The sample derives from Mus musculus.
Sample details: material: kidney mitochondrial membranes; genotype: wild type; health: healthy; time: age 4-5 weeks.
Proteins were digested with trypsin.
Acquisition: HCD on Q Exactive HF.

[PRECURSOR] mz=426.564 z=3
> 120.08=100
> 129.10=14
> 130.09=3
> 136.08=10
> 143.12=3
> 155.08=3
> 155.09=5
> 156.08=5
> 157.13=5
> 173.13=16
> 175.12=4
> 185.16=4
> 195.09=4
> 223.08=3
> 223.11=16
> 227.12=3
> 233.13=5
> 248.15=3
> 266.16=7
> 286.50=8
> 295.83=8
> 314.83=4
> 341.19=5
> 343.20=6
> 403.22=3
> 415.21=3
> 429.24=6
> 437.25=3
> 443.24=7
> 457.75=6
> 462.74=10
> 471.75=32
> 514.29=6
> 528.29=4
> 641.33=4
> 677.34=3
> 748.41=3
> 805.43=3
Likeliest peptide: HKTGPNLHGLFG - favoured, 75% / something else - outside chance, 25%
Peak assignments:
120.08 F immonium
155.08 int GP
195.09 int HG
223.11 y2
248.15 b2-H2O
266.16 b2
443.24 b8++
462.74 b9-H2O++
471.75 b9++
528.29 b10++
748.41 b7